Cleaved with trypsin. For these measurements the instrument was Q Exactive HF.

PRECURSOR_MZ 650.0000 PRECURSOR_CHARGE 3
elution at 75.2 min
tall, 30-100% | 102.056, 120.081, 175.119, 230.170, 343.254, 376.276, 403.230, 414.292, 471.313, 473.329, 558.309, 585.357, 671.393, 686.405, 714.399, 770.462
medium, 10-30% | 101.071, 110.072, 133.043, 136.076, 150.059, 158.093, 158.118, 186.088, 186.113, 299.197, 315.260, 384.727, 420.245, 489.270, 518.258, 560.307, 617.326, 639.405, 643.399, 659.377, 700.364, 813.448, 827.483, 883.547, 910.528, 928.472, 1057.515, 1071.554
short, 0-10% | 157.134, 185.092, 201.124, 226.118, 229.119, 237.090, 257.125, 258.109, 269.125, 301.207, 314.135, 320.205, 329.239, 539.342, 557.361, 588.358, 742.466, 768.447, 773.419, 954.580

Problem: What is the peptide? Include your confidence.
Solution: (tmt)-LQNEIEDLM(ox)VDVER (prob. 0.90)

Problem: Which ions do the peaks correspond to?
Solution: y1 = 175.119, y3 = 403.230, y4 = 518.258, y5 = 617.326, b1 = 343.254, b2 = 471.313, b3 = 585.357, b4 = 714.399, b5 = 827.483, b7 = 1071.554, y1-NH3 = 158.093, y6-CH4SO = 700.364, y7-CH4SO = 813.448, y8-CH4SO = 928.472, y9-CH4SO = 1057.515, a1 = 315.260, a3 = 557.361, a4 = 686.405, imm Q = 101.071, imm E = 102.056, cleaved tag = 230.170

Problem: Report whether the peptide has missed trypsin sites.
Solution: Count: 0.